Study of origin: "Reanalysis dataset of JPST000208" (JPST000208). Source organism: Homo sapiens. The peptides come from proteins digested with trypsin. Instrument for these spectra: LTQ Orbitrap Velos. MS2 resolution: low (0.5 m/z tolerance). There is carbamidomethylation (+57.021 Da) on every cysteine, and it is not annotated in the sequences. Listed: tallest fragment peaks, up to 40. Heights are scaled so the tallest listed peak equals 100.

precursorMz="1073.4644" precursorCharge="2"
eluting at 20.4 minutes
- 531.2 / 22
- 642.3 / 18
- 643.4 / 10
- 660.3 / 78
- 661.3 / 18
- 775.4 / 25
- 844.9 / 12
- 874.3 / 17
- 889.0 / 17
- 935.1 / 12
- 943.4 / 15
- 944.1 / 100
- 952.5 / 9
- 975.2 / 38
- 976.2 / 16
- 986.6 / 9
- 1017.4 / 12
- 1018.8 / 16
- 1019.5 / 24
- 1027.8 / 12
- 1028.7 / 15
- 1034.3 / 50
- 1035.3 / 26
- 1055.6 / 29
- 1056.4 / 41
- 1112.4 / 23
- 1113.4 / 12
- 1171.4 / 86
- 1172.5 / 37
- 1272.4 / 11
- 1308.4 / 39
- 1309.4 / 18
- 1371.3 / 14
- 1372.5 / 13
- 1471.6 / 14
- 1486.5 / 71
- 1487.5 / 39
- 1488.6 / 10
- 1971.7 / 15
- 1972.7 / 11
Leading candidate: LEQSGCYHHCVDENIER 99%
Formula: C87H132N28O32S2 | Precursor mass error: +6.5 ppm | Bond coverage: 11 of 16 | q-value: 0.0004 | Source protein: Protein naked cuticle homolog 1 (NKD1, Q969G9) | Residues: 239-255 | Residues the ladder does not order: L1-E2, Q3-S4, G5-C6, N14-E16
Ions assigned: 531.2 is y4, 660.3 is y5, 775.4 is y6, 874.3 is y7, 1034.3 is y8, 1171.4 is y9, 1308.4 is y10, 1471.6 is y11, 844.9 is y13 2+, 952.5 is y15 2+, 975.2 is b8, 1112.4 is b9, 1272.4 is b10, 1371.3 is b11, 1486.5 is b12, 1971.7 is b16, 943.4 is y15-H2O 2+, 1017.4 is y8-NH3 or y16 2+, 661.3 is y5 isotope, 976.2 is b8 isotope, 1035.3 is y8 isotope, 1113.4 is b9 isotope, 1172.5 is y9 isotope, 1309.4 is y10 isotope, 1372.5 is b11 isotope, 1487.5 is b12 isotope, 1972.7 is b16 isotope